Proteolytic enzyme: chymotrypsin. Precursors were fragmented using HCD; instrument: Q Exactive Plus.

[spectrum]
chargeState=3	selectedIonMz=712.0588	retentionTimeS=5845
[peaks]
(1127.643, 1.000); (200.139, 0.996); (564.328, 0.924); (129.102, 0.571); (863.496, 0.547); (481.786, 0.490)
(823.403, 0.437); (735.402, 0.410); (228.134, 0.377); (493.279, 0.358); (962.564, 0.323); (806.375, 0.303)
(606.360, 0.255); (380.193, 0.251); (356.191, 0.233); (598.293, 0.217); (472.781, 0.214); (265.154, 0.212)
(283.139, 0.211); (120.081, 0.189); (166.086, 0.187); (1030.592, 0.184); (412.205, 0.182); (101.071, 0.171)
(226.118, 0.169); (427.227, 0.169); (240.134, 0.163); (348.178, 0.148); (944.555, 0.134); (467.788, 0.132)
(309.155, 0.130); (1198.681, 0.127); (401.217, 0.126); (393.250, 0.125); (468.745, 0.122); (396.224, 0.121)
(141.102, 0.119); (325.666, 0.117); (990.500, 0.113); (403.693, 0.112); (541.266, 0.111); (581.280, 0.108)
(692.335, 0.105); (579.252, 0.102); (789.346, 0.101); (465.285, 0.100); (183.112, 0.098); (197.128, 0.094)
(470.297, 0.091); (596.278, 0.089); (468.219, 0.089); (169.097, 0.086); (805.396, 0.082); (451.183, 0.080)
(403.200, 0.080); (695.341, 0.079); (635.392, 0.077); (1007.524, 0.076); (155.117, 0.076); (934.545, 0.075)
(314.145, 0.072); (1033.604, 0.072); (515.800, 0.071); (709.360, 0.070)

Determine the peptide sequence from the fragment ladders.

Since the precursor at m/z 712.0588 has charge 3+, its neutral mass is 2133.155 Da.

y series, read from the C-terminus, beginning at water plus a proton (19.018):
y1 166.086: +147.068 = F
y2 265.154: +99.068 = V
y3 393.250: +128.096 = K
y? 1030.592: +637.342 = an unassigned stretch
y? 1127.643: +97.051 = P
y? 1198.681: +71.038 = A
End of the y ladder to MH+: 935.48 = an unassigned stretch

b ions read from the N-terminal end; the starting point is a proton (1.007):
b2 228.134: +227.127 = possibly A + R, or L/I + N, or Q + V
b3 356.191: +128.057 = Q
b4 427.227: +71.036 = A
b5 541.266: +114.039 = N
b6 598.293: +57.027 = G
b7 695.341: +97.048 = P
b8 823.403: +128.062 = Q
b10 1007.524: +184.121 = possibly A + L/I

Joining the ladders at b 823.403 and y 1198.681: 113.09 = L/I

That gives [227.127 Da]QANGPQLAP[637.342 Da]KVF; these steps do not settle the rest. Any L could be I.

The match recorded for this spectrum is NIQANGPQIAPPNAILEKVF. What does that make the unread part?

The gap of 227.127 is NI, calculated 227.127.
The gap of 637.342 is PNAILE, calculated 637.344.
Total: 2133.158 Da calculated, 2133.155 Da from the precursor.

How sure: 99%
Identified fragments:
101.071 Imm-Q
120.081 Imm-F
141.102 internal AP-CO
166.086 y1
169.097 internal AP
197.128 y3(2+)
200.139 a2
226.118 internal PQ
228.134 b2
265.154 y2
283.139 internal GPQ
309.155 internal PPN
314.145 internal QAN
356.191 b3
380.193 internal APPN
393.250 y3
396.224 internal GPQI
427.227 b4
470.297 internal LEKV
493.279 internal PPNAI
515.800 y9(2+)
541.266 b5
564.328 y10(2+)
598.293 b6
606.360 internal PPNAIL
695.341 b7
805.396 b8-H2O
806.375 b8-NH3
823.403 b8
990.500 b10-NH3
1007.524 b10
1030.592 y9
1127.643 y10
1198.681 y11